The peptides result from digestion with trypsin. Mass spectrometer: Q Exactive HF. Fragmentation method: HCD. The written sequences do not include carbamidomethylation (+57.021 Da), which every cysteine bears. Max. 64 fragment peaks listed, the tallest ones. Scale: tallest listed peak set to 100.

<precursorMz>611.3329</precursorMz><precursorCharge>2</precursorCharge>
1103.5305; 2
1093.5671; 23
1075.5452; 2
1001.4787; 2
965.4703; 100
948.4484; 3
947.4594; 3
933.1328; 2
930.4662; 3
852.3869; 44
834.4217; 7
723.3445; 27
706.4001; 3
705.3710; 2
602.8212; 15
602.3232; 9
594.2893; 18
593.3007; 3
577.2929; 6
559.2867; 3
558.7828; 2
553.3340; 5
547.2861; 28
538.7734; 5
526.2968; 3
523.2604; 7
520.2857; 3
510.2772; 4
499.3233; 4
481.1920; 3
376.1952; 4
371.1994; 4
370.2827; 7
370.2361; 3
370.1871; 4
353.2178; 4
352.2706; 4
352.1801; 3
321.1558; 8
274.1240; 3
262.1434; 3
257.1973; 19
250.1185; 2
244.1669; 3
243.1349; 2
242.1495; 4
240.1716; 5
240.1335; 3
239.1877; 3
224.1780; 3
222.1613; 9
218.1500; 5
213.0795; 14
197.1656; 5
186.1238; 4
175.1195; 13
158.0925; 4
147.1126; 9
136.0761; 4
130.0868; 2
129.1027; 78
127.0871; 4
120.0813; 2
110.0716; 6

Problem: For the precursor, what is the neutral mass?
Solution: 1220.651 Da, which is the difference m/z − 1.00728 multiplied by 2.

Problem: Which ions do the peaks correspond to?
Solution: 175.1195 -> y(1), 376.1952 -> y(3), 523.2604 -> y(4), 723.3445 -> y(6), 852.3869 -> y(7), 965.4703 -> y(8), 1093.5671 -> y(9), 547.2861 -> y(9)^2, 257.1973 -> b(2), 370.2827 -> b(3), 499.3233 -> b(4), 158.0925 -> y(1)-17, 947.4594 -> y(8)-18, 948.4484 -> y(8)-17, 538.7734 -> y(9)-17^2, 239.1877 -> b(2)-18, 240.1716 -> b(2)-17, 352.2706 -> b(3)-18, 602.3232 -> precursor-18^2, 602.8212 -> precursor-17^2, 243.1349 -> internal LE, 120.0813 -> Imm-F

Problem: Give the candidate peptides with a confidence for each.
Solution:
- KKLEEAFNSR - 0.99

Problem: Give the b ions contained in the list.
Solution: b2, b3 and b4.

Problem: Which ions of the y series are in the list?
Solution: y1, y3, y4, y6, y7, y8 and y9.